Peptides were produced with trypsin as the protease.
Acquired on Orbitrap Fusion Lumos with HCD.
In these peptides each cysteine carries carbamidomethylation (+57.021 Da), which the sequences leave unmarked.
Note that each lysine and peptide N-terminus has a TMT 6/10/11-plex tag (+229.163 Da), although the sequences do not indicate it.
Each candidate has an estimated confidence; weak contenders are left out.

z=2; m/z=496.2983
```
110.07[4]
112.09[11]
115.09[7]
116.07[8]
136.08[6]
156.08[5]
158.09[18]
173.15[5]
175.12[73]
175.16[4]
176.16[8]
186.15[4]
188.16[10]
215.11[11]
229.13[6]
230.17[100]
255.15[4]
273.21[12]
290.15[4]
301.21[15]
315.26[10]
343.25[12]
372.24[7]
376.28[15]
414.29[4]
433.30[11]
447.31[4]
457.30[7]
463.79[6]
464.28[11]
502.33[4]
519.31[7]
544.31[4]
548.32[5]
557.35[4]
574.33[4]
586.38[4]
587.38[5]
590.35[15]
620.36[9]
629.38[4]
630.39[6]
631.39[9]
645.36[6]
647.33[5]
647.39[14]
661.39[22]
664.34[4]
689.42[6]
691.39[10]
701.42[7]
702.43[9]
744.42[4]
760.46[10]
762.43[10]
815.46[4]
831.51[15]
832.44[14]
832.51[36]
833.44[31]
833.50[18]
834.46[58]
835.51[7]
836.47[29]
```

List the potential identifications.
{"AAFAAVGR": "99%"}

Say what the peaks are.
112.09,imm R-NH3
158.09,y1-NH3
175.12,y1
215.11,y2-NH3
230.17,intact tag
273.21,a1
290.15,int AFA
301.21,b1
372.24,b2
519.31,b3
590.35,b4
661.39,b5
691.39,y7
760.46,b6

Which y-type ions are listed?
y1 and y7.

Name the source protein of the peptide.
Glycolate oxidase subunit GlcD (Synpcc7942_0276, Q31RL1), residues 335 to 342; the same sequence is also encoded elsewhere (other genes: 1).